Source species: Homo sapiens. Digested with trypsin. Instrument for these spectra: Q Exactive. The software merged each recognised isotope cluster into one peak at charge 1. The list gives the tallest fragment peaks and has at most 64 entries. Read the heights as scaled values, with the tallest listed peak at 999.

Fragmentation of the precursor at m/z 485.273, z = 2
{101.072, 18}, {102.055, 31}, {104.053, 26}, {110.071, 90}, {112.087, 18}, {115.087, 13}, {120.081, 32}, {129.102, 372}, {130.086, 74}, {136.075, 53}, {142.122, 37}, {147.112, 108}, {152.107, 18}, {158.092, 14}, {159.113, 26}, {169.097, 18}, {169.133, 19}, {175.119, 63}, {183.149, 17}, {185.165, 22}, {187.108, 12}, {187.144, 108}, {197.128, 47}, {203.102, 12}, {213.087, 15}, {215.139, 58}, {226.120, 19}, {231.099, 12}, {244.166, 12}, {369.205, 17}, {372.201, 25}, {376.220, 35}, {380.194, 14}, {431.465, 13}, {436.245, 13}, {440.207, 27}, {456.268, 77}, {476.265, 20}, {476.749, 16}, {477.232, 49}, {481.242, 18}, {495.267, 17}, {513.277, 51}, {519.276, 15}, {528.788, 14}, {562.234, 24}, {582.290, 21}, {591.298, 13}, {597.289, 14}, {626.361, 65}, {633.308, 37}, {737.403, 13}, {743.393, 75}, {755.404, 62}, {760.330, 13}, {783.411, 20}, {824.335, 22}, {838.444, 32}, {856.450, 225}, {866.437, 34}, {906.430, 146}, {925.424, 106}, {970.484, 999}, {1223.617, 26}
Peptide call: LTELHTQK
P(correct): 99%
Modifications: none | Matched intensity: 39% | Organism: Homo sapiens | Order not fixed by the main ion series: T6-Q7
Fragment ions:
mz,ion
147.112,y1+
376.220,y3+
513.277,y4+
626.361,y5+
755.404,y6+
856.450,y7+
215.139,b2+
129.102,y1-H2O+
130.086,y1-NH3+
495.267,y4-H2O+
838.444,y7-H2O+
197.128,b2-H2O+
187.144,a2+
476.265,precursor-H2O++
380.194,int ELH
481.242,int TELH
101.072,imm Q
102.055,imm E
110.071,imm H